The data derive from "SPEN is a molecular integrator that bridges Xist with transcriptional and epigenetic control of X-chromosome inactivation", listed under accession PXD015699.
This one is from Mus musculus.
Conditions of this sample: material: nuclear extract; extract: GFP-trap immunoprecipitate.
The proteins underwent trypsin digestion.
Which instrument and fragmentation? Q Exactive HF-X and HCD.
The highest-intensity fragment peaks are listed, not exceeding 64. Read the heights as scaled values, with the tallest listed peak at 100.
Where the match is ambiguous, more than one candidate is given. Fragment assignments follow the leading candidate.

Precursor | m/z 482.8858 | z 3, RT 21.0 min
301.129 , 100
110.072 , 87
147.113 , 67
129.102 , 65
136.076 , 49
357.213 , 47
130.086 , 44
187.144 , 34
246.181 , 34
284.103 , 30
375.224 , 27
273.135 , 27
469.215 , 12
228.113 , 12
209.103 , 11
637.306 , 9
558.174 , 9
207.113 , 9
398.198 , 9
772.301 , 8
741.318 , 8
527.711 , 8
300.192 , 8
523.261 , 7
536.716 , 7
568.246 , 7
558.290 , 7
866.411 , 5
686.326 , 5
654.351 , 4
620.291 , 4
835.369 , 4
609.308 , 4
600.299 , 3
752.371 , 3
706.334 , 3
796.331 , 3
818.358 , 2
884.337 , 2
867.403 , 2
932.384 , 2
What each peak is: 147.11 [y1] | 246.18 [y2] | 375.22 [y3] | 932.38 [y8] | 301.13 [b2] | 686.33 [b6] | 469.22 [b8²⁺] | 536.72 [b9²⁺] | 129.10 [y1-H2O] | 130.09 [y1-NH3] | 357.21 [y3-H2O] | 527.71 [b9-H2O²⁺] | 273.14 [a2] | 110.07 [immonium H] | 136.08 [immonium Y]
Sequence: YHTINGHNC(diox)EVK
Confidence in the match: highly likely, 90%
Mods: dioxidation on C9 | Elemental formula: C60H91N19O21S | Calculated mass: 1445.6358 Da | Matched intensity: 74% | Cleavages seen: 7 of 11 | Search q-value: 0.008 | Order taken from the database: Y1-H2, T3-I4, N5-G6, H7-N8